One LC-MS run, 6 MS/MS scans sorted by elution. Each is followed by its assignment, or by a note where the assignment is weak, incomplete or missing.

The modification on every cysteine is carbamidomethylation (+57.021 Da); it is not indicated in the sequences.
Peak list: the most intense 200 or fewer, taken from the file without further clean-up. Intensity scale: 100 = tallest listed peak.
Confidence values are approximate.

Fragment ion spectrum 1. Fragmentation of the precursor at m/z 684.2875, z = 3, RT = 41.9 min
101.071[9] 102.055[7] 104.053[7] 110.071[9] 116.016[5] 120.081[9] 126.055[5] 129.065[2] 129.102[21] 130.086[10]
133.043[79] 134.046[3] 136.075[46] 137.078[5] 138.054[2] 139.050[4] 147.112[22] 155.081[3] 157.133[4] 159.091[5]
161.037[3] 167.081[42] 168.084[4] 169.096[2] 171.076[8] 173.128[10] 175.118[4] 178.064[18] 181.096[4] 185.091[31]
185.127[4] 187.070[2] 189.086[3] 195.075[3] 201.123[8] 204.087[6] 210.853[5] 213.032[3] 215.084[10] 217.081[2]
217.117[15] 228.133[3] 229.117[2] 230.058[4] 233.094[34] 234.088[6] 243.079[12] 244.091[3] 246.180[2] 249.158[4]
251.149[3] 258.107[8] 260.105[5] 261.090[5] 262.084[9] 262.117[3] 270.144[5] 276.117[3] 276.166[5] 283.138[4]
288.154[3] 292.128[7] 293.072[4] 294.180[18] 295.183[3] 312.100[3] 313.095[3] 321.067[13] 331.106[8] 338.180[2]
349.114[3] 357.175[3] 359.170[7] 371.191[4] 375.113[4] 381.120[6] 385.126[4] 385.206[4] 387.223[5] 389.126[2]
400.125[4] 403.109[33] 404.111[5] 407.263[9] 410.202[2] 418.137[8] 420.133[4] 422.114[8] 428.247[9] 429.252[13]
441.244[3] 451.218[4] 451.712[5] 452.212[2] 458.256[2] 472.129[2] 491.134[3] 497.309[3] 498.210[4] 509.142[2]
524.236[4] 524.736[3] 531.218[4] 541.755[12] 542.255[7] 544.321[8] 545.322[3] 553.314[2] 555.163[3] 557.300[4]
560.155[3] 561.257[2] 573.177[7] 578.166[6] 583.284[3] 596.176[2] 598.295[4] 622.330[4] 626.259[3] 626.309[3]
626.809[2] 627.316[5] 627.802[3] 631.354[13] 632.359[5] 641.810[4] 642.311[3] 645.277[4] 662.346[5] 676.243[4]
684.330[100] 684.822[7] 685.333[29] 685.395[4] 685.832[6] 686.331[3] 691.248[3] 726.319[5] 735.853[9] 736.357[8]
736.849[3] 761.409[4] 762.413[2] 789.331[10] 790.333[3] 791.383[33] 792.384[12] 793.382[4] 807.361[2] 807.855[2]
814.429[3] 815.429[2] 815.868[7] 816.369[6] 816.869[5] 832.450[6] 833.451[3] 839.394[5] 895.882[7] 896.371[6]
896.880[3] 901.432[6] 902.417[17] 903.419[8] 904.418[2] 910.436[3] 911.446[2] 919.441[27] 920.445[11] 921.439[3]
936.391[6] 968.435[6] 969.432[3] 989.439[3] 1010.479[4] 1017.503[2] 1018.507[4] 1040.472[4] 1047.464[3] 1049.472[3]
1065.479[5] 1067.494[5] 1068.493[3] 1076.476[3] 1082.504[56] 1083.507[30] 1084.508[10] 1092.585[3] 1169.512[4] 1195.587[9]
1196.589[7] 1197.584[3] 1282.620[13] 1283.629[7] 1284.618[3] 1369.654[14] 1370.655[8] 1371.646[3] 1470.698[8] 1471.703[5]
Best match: EMCCTSSIYQCSHLFK, probability 0.99
Mods: only the fixed ones
Share of listed intensity explained: 57%
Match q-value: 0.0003
Order not fixed by the main ion series: E1-M2
What each peak is: 147.112 [y1]; 294.180 [y2]; 407.263 [y3]; 544.321 [y4]; 631.354 [y5]; 791.383 [y6]; 919.441 [y7]; 1082.504 [y8]; 541.755 [y8²⁺]; 1195.587 [y9]; 598.295 [y9²⁺]; 1282.620 [y10]; 641.810 [y10²⁺]; 1369.654 [y11]; 1470.698 [y12]; 735.853 [y12²⁺]; 815.868 [y13²⁺]; 895.882 [y14²⁺]; 261.090 [b2]; 129.102 [y1-H2O]; 130.086 [y1-NH3]; 901.432 [y7-H2O]; 902.417 [y7-NH3]; 451.218 [y7-H2O²⁺]; 451.712 [y7-NH3²⁺]; 1065.479 [y8-NH3]; 807.361 [y13-NH3²⁺]; 243.079 [b2-H2O]; 403.109 [b3-H2O]; 102.055 [a1]; 233.094 [a2]; 171.076 [int TS-H2O]; 173.128 [int SI-CO]; 189.086 [int TS]; 201.123 [int SI]; 234.088 [int CT-CO]; 251.149 [int HL]; 258.107 [int TSS-H2O]; 262.084 [int CT]; 270.144 [int SSI-H2O]; 276.117 [int TSS]; 288.154 [int SSI]; 292.128 [int YQ]; 293.072 [int CC-CO]; 321.067 [int CC]; 331.106 [int CTS-H2O]; 338.180 [int SHL]; 349.114 [int CTS]; 385.126 [int CSH]; 422.114 [int CCT]; 498.210 [int CSHL]; 509.142 [int CCTS]; 101.071 [imm Q]; 104.053 [imm M]; 110.071 [imm H]; 120.081 [imm F]; 133.043 [imm C(cam)]; 136.075 [imm Y]; 134.046 [imm C(cam) isotope]; 137.078 [imm Y isotope]; 295.183 [y2 isotope]; 404.111 [b3-H2O isotope]; 452.212 [y7-NH3²⁺ isotope]; 542.255 [y8²⁺ isotope]; 545.322 [y4 isotope]; 632.359 [y5 isotope]; 642.311 [y10²⁺ isotope]; 736.357 [y12²⁺ isotope]; 792.384 [y6 isotope]; 793.382 [y6 2nd isotope]; 816.369 [y13²⁺ isotope]; 816.869 [y13²⁺ 2nd isotope]; 903.419 [y7-NH3 isotope]; 904.418 [y7-NH3 2nd isotope]; 920.445 [y7 isotope]; 1083.507 [y8 isotope]; 1084.508 [y8 2nd isotope]; 1196.589 [y9 isotope]; 1197.584 [y9 2nd isotope]; 1283.629 [y10 isotope]; 1370.655 [y11 isotope]; 1471.703 [y12 isotope]

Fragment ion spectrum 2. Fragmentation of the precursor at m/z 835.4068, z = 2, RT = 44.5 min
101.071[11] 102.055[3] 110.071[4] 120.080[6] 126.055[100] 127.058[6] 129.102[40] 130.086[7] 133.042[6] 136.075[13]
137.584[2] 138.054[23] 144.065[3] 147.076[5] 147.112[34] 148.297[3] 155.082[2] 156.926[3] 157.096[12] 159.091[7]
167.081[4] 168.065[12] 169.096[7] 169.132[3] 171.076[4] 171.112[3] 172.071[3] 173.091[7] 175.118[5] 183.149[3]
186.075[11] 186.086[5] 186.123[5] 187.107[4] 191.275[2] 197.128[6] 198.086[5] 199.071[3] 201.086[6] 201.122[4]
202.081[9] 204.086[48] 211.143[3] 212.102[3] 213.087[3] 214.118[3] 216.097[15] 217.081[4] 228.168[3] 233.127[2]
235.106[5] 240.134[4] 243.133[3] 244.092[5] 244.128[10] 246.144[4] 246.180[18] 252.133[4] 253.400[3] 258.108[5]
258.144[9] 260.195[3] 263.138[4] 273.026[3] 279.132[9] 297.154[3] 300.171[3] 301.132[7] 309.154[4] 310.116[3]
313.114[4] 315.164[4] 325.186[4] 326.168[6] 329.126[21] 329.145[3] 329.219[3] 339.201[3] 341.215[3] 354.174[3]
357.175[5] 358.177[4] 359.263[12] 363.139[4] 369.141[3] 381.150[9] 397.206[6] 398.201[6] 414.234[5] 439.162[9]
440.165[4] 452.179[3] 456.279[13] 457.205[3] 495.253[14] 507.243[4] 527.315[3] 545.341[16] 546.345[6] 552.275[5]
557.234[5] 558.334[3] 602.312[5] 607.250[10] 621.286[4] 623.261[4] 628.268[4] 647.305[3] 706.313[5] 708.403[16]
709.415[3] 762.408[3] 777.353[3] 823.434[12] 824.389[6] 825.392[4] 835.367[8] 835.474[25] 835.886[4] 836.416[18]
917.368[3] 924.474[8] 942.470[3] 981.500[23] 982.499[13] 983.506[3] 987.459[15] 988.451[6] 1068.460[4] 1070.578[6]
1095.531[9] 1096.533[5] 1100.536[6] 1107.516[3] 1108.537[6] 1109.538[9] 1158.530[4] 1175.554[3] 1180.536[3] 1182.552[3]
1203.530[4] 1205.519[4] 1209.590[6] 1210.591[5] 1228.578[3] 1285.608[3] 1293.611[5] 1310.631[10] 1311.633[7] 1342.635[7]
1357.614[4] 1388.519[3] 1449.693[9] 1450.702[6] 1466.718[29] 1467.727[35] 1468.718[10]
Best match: none found

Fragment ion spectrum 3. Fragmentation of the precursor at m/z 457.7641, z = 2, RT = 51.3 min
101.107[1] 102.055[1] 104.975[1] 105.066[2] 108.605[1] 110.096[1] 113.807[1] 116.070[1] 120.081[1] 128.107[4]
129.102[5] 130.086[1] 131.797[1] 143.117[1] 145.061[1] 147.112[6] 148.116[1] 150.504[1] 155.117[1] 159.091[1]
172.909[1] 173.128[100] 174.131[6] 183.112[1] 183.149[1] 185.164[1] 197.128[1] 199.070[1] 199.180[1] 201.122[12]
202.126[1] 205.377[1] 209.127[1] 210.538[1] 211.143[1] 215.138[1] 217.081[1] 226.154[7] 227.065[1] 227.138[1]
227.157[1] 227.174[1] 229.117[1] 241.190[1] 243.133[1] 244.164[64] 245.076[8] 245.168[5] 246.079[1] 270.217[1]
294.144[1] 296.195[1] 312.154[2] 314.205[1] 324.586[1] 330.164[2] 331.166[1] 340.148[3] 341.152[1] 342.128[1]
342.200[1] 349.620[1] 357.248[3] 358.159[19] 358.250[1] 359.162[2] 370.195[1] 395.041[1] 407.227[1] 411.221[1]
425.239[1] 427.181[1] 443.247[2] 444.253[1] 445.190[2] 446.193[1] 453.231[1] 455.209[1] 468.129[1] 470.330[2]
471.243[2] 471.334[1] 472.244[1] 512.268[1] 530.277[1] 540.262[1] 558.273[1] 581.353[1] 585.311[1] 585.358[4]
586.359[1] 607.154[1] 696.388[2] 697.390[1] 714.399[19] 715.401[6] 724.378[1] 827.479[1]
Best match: SIEDLIPK, probability 0.99
Mods: none
Share of listed intensity explained: 93%
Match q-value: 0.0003
Order not fixed by the main ion series: none
What each peak is: 147.112 [y1]; 244.164 [y2]; 357.248 [y3]; 470.330 [y4]; 585.358 [y5]; 714.399 [y6]; 827.479 [y7]; 201.122 [b2]; 330.164 [b3]; 445.190 [b4]; 558.273 [b5]; 129.102 [y1-H2O]; 130.086 [y1-NH3]; 226.154 [y2-H2O]; 227.138 [y2-NH3]; 696.388 [y6-H2O]; 183.112 [b2-H2O]; 312.154 [b3-H2O]; 427.181 [b4-H2O]; 540.262 [b5-H2O]; 173.128 [a2]; 530.277 [a5]; 183.149 [int IP-CO]; 199.180 [int LI-CO]; 211.143 [int IP]; 215.138 [int IE-CO]; 217.081 [int ED-CO]; 227.065 [int ED-H2O]; 227.174 [int LI]; 229.117 [int DL]; 243.133 [int IE]; 245.076 [int ED]; 340.148 [int IED-H2O]; 342.200 [int DLI]; 358.159 [int IED]; 471.243 [int IEDL]; 101.107 [imm K]; 102.055 [imm E]; 148.116 [y1 isotope]; 174.131 [a2 isotope]; 202.126 [b2 isotope]; 227.157 [y2-H2O isotope]; 245.168 [y2 isotope]; 246.079 [int ED isotope]; 331.166 [b3 isotope]; 341.152 [int IED-H2O isotope]; 358.250 [y3 isotope]; 359.162 [int IED isotope]; 446.193 [b4 isotope]; 471.334 [y4 isotope]; 472.244 [int IEDL isotope]; 586.359 [y5 isotope]; 697.390 [y6-H2O isotope]; 715.401 [y6 isotope]

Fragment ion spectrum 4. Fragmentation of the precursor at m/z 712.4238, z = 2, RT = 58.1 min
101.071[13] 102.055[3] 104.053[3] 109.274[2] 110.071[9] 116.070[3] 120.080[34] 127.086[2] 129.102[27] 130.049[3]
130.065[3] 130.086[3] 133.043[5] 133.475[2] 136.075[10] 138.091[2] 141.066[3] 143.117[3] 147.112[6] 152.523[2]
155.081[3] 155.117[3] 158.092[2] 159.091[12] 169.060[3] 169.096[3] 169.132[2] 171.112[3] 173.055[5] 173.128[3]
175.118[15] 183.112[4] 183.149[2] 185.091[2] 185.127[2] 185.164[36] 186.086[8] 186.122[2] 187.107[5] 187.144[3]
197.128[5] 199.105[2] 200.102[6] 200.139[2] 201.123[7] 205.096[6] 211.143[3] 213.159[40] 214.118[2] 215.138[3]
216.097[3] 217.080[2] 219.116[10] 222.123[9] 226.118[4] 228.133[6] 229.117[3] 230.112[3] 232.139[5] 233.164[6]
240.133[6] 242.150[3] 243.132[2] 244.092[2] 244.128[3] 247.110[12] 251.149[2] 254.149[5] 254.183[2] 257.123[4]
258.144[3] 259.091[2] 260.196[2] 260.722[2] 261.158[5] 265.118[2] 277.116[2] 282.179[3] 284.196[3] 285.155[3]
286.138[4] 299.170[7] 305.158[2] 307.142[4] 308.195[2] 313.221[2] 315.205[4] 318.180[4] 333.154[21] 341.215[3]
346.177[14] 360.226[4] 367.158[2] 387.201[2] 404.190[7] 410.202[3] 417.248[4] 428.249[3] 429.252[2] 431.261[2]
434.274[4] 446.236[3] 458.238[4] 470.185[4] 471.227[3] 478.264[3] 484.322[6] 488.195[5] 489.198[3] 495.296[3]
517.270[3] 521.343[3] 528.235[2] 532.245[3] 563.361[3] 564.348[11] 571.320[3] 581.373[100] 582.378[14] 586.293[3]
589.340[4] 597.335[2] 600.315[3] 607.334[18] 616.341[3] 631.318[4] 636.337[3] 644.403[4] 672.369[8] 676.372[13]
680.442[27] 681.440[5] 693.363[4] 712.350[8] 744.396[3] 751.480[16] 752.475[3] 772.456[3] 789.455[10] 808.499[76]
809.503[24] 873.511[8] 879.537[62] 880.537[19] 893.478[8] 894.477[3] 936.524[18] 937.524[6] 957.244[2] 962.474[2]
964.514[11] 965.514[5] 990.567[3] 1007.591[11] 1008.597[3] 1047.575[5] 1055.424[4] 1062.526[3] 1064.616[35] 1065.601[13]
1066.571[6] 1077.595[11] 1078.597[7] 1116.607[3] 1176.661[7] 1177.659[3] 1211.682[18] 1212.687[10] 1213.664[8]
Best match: VLFGQAGAVPPLVR, probability 0.99
Mods: none
Share of listed intensity explained: 55%
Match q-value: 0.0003
Order not fixed by the main ion series: V1-L2, P11-V13
What each peak is: 175.118 [y1]; 484.322 [y4]; 581.373 [y5]; 680.442 [y6]; 751.480 [y7]; 808.499 [y8]; 879.537 [y9]; 1007.591 [y10]; 1064.616 [y11]; 1211.682 [y12]; 213.159 [b2]; 360.226 [b3]; 417.248 [b4]; 616.341 [b6]; 744.396 [b8]; 158.092 [y1-NH3]; 564.348 [y5-NH3]; 990.567 [y10-NH3]; 185.164 [a2]; 143.117 [int AV-CO]; 169.132 [int VP-CO]; 171.112 [int AV]; 183.149 [int PL-CO]; 186.086 [int GQ]; 197.128 [int VP]; 200.102 [int QA]; 205.096 [int FG]; 211.143 [int PL]; 228.133 [int GAV]; 233.164 [int LF-CO]; 257.123 [int GQA]; 261.158 [int LF]; 299.170 [int AGAV]; 308.195 [int PPL]; 318.180 [int LFG]; 333.154 [int FGQ]; 404.190 [int FGQA]; 446.236 [int LFGQ]; 101.071 [imm Q]; 120.080 [imm F]; 582.378 [y5 isotope]; 681.440 [y6 isotope]; 809.503 [y8 isotope]; 880.537 [y9 isotope]; 1008.597 [y10 isotope]; 1212.687 [y12 isotope]
Probably co-isolated: IVPGWTQSIVIGR [z=2] - 232.139 [y2]; 644.403 [y6]; 873.511 [y8]; 1116.607 [y10]; 1213.664 [y11]

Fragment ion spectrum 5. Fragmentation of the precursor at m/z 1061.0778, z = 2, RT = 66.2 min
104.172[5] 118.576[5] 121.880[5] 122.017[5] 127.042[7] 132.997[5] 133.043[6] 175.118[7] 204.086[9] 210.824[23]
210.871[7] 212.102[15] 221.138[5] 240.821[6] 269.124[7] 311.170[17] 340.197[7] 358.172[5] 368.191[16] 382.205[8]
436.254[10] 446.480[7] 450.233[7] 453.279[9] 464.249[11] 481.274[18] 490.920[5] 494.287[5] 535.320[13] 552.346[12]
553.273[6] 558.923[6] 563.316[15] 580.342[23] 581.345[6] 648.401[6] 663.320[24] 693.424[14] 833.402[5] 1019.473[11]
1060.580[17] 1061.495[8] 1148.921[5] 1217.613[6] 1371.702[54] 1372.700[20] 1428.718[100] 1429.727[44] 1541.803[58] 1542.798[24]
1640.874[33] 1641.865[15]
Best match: IGPNVVIGPGVVIQDGACLSR, probability 0.90
Mods: only the fixed ones
Share of listed intensity explained: 73%
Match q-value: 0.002
Order not fixed by the main ion series: I1-N4, P9-G10, V11-D15, G16-S20
What each peak is: 175.118 [y1]; 663.320 [y6]; 1217.613 [y11]; 1371.702 [y13]; 1428.718 [y14]; 1541.803 [y15]; 1640.874 [y16]; 382.205 [b4]; 481.274 [b5]; 580.342 [b6]; 693.424 [b7]; 464.249 [b5-NH3]; 563.316 [b6-NH3]; 453.279 [a5]; 552.346 [a6]; 212.102 [int PN]; 269.124 [int GPN]; 311.170 [int PNV]; 368.191 [int GPNV]; 133.043 [imm C(cam)]; 581.345 [b6 isotope]; 1372.700 [y13 isotope]; 1429.727 [y14 isotope]; 1542.798 [y15 isotope]; 1641.865 [y16 isotope]

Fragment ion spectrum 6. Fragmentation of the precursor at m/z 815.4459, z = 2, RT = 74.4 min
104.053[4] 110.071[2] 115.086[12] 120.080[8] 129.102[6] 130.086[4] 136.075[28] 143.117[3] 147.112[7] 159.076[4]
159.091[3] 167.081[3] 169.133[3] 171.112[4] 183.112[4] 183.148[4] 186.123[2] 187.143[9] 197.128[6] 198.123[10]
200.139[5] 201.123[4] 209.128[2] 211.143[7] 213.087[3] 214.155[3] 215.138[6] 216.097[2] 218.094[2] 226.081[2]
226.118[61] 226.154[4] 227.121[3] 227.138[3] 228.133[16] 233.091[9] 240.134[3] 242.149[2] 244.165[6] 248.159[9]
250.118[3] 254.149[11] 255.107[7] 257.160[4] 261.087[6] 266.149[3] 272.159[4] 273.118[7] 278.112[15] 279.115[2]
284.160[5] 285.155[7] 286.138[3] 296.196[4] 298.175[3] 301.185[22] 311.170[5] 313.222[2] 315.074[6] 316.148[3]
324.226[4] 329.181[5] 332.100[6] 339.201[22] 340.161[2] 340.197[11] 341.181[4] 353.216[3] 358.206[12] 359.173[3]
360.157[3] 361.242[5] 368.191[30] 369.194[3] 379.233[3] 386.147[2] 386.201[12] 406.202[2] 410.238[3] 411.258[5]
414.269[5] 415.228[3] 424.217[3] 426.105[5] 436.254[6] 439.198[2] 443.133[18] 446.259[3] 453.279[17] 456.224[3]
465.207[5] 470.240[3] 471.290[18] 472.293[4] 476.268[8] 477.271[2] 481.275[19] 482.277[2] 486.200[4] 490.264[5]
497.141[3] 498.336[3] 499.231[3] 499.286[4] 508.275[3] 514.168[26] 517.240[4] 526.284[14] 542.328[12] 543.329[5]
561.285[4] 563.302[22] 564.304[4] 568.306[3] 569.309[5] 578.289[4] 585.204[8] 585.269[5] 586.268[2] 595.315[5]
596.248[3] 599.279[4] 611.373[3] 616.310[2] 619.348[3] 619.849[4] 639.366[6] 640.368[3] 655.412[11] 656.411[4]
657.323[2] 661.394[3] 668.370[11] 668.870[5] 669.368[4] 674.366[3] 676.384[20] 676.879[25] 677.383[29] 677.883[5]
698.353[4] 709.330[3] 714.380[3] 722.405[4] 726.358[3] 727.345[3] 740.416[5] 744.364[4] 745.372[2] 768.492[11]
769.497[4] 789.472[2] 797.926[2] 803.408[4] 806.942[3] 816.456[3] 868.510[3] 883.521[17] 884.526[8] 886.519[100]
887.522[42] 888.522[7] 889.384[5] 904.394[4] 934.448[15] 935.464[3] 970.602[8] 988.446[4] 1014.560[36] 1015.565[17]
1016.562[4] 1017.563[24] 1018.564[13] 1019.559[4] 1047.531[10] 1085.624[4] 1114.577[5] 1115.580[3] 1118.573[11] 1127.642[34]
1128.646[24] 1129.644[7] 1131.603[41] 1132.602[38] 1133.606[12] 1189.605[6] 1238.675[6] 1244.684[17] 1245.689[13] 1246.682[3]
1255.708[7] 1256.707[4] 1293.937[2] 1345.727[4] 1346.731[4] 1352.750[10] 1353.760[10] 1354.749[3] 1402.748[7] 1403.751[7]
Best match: YNPQLMDLLAGIGPK, probability 0.90
Mods: none
Share of listed intensity explained: 33%
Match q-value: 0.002
Order not fixed by the main ion series: Y1-N2
What each peak is: 147.112 [y1]; 244.165 [y2]; 301.185 [y3]; 414.269 [y4]; 471.290 [y5]; 542.328 [y6]; 655.412 [y7]; 768.492 [y8]; 883.521 [y9]; 1014.560 [y10]; 1127.642 [y11]; 1255.708 [y12]; 1352.750 [y13]; 676.879 [y13²⁺]; 278.112 [b2]; 616.310 [b5]; 129.102 [y1-H2O]; 130.086 [y1-NH3]; 226.154 [y2-H2O]; 227.138 [y2-NH3]; 284.160 [y3-NH3]; 1238.675 [y12-NH3]; 619.348 [y12-H2O²⁺]; 668.370 [y13-NH3²⁺]; 261.087 [b2-NH3]; 486.200 [b4-NH3]; 599.279 [b5-NH3]; 250.118 [a2]; 228.133 [int GIG]; 242.149 [int LAG]; 339.201 [int PQL]; 340.161 [int NPQ]; 360.157 [int LMD]; 470.240 [int PQLM]; 585.269 [int PQLMD]; 698.353 [int PQLMDL]; 104.053 [imm M]; 136.075 [imm Y]; 279.115 [b2 isotope]; 472.293 [y5 isotope]; 543.329 [y6 isotope]; 586.268 [int PQLMD isotope]; 619.849 [y12-H2O²⁺ isotope]; 656.411 [y7 isotope]; 668.870 [y13-NH3²⁺ isotope]; 669.368 [y13-NH3²⁺ 2nd isotope]; 677.383 [y13²⁺ isotope]; 677.883 [y13²⁺ 2nd isotope]; 769.497 [y8 isotope]; 884.526 [y9 isotope]; 1015.565 [y10 isotope]; 1016.562 [y10 2nd isotope]; 1128.646 [y11 isotope]; 1129.644 [y11 2nd isotope]; 1256.707 [y12 isotope]; 1353.760 [y13 isotope]

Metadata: The biological material was derived from Actinia fragacea. Conditions of this sample: extract: SDT buffer protein extract, trypsin digest. Proteins were subjected to digestion with trypsin. Acquired on Q Exactive HF.